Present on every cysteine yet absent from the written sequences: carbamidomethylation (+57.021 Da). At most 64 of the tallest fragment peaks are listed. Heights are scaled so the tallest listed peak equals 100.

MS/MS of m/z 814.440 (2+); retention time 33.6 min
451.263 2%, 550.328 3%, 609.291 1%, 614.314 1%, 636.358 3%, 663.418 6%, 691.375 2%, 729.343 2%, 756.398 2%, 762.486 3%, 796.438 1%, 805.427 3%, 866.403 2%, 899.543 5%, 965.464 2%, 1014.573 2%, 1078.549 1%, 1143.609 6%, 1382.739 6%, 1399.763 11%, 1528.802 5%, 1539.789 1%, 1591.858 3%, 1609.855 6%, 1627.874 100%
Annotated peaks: parent (1627.87) | y11 (1399.76) | y5 (663.42) | y9 (1143.61) | y11-NH3 (1382.74) | y12 (1528.80) | y7 (899.54) | y6 (762.49) | y10^2 (636.36) | parent-H2O^2 (805.43) | y4 (550.33) | b7 (866.40) | y3 (451.26) | b6 (729.34) | y11-H2O^2 (691.38) | y12-NH3^2 (756.40) | b8 (965.46) | y8 (1014.57) | b5 (614.31) | b9 (1078.55)
Sequences that fit:
1. VEQKEDHVLVYIR, probability 99%
Chemical formula: C73H118N20O22
Measured neutral mass: 1626.865 Da

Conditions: The enzyme used for digestion was trypsin. Mass spectrometer used: timsTOF Pro.